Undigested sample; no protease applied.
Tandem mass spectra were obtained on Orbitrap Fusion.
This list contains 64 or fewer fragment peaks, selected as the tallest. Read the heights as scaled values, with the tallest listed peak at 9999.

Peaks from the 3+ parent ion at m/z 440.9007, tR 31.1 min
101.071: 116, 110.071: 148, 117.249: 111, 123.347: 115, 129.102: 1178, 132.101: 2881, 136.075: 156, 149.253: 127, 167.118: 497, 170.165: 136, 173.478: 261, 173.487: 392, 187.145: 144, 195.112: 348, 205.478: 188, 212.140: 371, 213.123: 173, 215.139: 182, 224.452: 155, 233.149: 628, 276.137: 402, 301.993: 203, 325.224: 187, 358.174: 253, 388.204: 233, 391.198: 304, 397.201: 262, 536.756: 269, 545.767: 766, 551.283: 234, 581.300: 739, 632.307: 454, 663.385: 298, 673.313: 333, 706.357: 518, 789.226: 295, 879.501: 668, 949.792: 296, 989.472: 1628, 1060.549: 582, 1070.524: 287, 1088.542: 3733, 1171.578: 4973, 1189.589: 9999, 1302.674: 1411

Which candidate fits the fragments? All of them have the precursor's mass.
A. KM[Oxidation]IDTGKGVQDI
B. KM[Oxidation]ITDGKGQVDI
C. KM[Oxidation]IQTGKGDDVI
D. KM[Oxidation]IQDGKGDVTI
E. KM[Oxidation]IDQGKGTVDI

Choice D (KM[Oxidation]IQDGKGDVTI). Number of matched b and y ions: 4 for A, 4 for B, 5 for C, 8 for D and 5 for E.

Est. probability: 99%
Fragment annotation:
ion	m/z
y_1	132.101
y_2	233.149
b_2	276.137
b_3 2+	195.112
b_5	632.307
b_9	989.472
b_10	1088.542
b_11	1189.589
y_2-H2O	215.139
b_2-CH4SO	212.140
b_3-CH4SO	325.224
b_10-H2O	1070.524
b_11-H2O	1171.578
a_10	1060.549
DGKG internal	358.174
Q immonium	101.071